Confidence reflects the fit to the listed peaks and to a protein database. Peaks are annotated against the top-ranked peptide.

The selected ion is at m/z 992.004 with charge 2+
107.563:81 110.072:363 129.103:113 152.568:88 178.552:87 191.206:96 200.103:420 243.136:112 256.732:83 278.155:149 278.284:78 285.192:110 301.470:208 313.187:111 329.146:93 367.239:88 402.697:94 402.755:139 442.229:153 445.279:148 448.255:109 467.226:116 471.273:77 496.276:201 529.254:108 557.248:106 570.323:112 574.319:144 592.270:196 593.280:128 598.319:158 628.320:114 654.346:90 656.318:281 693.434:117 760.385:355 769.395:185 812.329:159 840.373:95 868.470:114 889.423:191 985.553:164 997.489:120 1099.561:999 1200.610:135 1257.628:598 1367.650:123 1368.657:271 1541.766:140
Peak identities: y1-18 129.103 | b3 200.103 | int. LE 243.136 | a4 285.192 | b4 313.187 | b5 442.229 | y5 445.279 | a7 570.323 | y6 574.319 | b7 598.319 | y8 760.385 | y9 889.423 | y11 1099.561 | y12 1200.610 | y13 1257.628 | y14-17 1368.657
Plausible peptides:
- AGALEGVQGTPLEGEEGGALK 0.99
Explained intensity: 48% | Bonds covered: 11 of 20 | Precursor neutral mass: 1981.993 Da | Residues whose order the peaks leave open: A1-A3, G6-V7, P11-L12, G14-E15, G17-K21

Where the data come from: Sample source (organism): Sus scrofa domesticus. Protease: trypsin. The peptide ions were fragmented by HCD; the mass spectrometer was Q Exactive HF.